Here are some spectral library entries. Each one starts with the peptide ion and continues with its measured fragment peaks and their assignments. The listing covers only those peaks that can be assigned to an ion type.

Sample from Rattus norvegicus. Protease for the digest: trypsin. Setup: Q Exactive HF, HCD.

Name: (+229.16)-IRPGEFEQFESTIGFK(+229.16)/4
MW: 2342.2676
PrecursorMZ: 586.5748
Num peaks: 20
101.071 5 imm Q
102.055 12 imm E
120.081 82 imm F
230.170 15 intact tag
277.118 4 EF internal
376.276 66 y1
465.273 3 b6++
523.345 26 y2
529.796 14 b7++
580.367 100 y3
593.825 57 b8++
658.850 3 b9-NH3++
667.360 31 b9++
693.457 11 y4
731.882 39 b10++
766.392 24 b11-H2O++
775.398 14 b11++
816.916 24 b12-H2O++
825.922 8 b12++
1186.647 3 b8
How sure: 0.99

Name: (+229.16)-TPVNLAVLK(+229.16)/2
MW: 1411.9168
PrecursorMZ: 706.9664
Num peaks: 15
230.171 91 intact tag
303.224 16 a1
331.218 100 b1
376.276 47 y1
400.278 7 a2
489.363 23 y2
588.431 9 y3
641.386 8 b4
659.472 9 y4
697.966 7 p-H2O++
698.461 11 p-NH3++
825.506 7 b6
886.601 8 y6
924.581 6 b7
1082.716 22 y8
How sure: 0.99

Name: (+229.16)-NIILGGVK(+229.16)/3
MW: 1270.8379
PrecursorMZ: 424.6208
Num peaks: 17
143.118 9 LG-CO internal
157.097 2 GV internal
171.113 4 LG internal
230.171 29 intact tag
344.214 17 b1
376.276 100 y1
429.303 12 a2
457.297 59 b2
475.345 8 y2
532.366 11 y3
542.390 2 a3
570.382 36 b3
589.388 37 y4
683.469 5 b4
702.472 12 y5
740.488 3 b5
797.511 5 b6
How sure: 0.99